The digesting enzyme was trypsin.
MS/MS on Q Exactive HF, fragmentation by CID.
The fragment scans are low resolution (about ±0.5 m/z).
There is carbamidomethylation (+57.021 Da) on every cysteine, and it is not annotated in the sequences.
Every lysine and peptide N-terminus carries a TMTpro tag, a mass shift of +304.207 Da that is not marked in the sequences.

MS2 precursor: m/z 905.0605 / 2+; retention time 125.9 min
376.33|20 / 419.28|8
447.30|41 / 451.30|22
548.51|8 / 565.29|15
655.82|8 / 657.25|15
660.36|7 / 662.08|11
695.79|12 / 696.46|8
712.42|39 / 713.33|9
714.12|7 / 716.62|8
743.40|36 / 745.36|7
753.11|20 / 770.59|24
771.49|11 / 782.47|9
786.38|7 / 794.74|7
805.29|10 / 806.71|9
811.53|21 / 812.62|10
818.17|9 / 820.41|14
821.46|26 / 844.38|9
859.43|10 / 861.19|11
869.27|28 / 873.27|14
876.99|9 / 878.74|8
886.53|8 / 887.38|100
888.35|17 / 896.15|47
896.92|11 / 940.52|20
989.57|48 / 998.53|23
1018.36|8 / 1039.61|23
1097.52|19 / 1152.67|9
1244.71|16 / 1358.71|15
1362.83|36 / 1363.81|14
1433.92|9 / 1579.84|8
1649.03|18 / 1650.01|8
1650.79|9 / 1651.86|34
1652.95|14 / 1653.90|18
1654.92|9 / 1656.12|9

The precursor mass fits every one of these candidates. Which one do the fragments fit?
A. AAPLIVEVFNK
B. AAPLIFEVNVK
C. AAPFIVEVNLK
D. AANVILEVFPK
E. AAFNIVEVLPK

Selected: A, AAPLIVEVFNK.

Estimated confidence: 99%
Peak labels: {"376.33": "b1", "419.28": "a2", "447.30": "b2", "451.30": "y1", "548.51": "y2-NH3", "565.29": "y2", "712.42": "y3", "713.33": "y3 M+1", "770.59": "b5", "771.49": "b5 M+1", "811.53": "y4", "812.62": "y4 M+1", "896.15": "parent-H2O 2+", "940.52": "y5", "998.53": "b7", "1039.61": "y6", "1152.67": "y7", "1244.71": "b9", "1358.71": "b10", "1362.83": "y9", "1363.81": "y9 M+1", "1433.92": "y10"}